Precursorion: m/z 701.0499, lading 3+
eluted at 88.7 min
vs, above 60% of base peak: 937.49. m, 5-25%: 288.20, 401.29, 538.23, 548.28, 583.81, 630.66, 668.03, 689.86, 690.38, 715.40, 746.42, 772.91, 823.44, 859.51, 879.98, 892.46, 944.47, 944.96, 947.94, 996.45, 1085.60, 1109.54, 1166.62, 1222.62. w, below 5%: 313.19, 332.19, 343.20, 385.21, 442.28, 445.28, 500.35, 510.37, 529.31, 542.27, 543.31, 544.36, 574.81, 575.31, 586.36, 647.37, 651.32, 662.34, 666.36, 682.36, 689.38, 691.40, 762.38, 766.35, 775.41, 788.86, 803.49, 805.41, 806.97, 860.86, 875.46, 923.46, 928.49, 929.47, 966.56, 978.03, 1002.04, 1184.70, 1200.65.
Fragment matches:
937.49  y16 2+
668.03  y17 3+
823.44  y14 2+
879.98  y15 2+
715.40  y12 2+
772.91  y13 2+
343.20  b3
586.36  y10 2+
928.49  y16-H2O 2+
978.03  b17 2+
ID: VKDLTDEEIASLRELIEK, probable, 90%
Modifications: none
Theoretical neutral mass: 2100.1314 Da
Precursor error: -1.7 ppm
Backbone bonds with an ion: 8 of 17
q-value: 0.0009

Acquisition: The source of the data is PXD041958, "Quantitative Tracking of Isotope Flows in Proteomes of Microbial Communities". Experimental condition: organism: acid mine drainage microbial community; material: biofilm; time: time point 0; setting: laboratory bioreactor, 40 °C, aerobic. Proteolytic enzyme: trypsin. Mass spectrometer LTQ Orbitrap Velos, fragmentation CID.